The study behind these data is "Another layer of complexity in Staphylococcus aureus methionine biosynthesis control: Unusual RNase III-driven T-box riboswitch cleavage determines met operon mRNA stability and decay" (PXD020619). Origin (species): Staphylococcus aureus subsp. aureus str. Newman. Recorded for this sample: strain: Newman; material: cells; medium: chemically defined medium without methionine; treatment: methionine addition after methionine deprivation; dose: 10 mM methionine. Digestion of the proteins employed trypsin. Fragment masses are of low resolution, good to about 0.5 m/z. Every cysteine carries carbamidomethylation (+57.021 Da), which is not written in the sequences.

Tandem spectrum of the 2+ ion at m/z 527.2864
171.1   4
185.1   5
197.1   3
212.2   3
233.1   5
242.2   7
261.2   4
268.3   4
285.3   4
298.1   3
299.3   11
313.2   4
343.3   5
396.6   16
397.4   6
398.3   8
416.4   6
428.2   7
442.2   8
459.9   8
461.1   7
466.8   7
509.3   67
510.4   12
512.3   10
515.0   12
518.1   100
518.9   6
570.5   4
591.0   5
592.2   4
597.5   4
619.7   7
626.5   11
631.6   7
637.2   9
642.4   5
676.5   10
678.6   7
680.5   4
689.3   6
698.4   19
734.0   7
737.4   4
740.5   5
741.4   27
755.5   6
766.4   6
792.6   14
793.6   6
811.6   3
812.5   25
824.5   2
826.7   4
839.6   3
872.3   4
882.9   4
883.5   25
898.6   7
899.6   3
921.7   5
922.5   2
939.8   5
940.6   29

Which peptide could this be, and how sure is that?
IGAADDLVSGK[Label:13C(6)15N(2)] [99%]

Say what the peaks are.
171.1: b2, 212.2: y2, 242.2: b3, 285.3: a4, 299.3: y3, 398.3: y4, 428.2: b5, 518.1: p-H2O^2, 626.5: y6, 737.4: b8-H2O, 741.4: y7, 755.5: b8, 812.5: y8, 824.5: b9-H2O, 883.5: y9, 899.6: b10, 940.6: y10

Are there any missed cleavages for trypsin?
The peptide contains none.

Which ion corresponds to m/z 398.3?
Ion y4 is the peak at m/z 398.3: the last 4 residues (VSGK), charge 1+.